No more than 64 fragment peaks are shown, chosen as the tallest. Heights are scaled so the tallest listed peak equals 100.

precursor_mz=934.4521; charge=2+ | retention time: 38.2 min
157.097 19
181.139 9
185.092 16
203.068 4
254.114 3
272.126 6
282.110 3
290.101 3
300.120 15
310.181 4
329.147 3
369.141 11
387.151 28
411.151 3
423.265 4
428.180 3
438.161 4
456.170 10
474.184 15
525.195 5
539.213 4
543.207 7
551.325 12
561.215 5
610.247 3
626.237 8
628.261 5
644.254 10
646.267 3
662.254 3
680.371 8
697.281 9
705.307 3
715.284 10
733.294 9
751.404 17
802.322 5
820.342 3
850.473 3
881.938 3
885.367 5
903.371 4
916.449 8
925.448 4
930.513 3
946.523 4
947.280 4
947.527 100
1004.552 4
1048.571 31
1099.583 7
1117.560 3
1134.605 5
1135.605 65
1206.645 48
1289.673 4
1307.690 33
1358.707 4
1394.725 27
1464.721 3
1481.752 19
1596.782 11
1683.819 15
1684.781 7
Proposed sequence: SPSDSSTASTPVAEQIER[+6.0201] [99%]
PTMs: a heavy SILAC label on R18
Formula: C69[13C]6H124N22O33
Explained intensity: 85%
Cleavages seen: 16 of 17
Source protein: Drebrin (DBN1, Q16643)
Protein positions: 337-354
Species: Homo sapiens
Neutral mass: 1866.890 Da
Residues the ladder does not order: S1-P2
Fragment matches: 157.097 (a2), 181.139 (y1), 185.092 (b2), 203.068 (int SD), 254.114 (b3-H2O), 272.126 (b3), 282.110 (int PSD-H2O), 290.101 (int SDS), 300.120 (int PSD), 310.181 (y2), 329.147 (int AEQ), 369.141 (b4-H2O), 387.151 (b4), 423.265 (y3), 456.170 (b5-H2O), 474.184 (b5), 543.207 (b6-H2O), 551.325 (y4), 561.215 (b6), 644.254 (b7-H2O), 680.371 (y5), 705.307 (a8), 715.284 (b8-H2O), 733.294 (b8), 751.404 (y6), 802.322 (b9-H2O), 850.473 (y7), 881.938 (y17-H2O 2+), 903.371 (b10-H2O), 925.448 (precursor-H2O 2+), 947.527 (y8), 1048.571 (y9), 1135.605 (y10), 1206.645 (y11), 1289.673 (y12-H2O), 1307.690 (y12), 1394.725 (y13), 1464.721 (y14-NH3), 1481.752 (y14), 1596.782 (y15), 1683.819 (y16)

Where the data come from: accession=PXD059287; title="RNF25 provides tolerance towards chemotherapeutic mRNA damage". The sample was sourced from Homo sapiens. Recorded for this sample: strain: HAP1; material: cells; dose: 5 µM; time: 4 hours; extract: diGly (ubiquitin remnant) peptide enrichment. The sample was digested using trypsin. Tandem mass spectra were obtained on Q Exactive Plus by means of HCD fragmentation.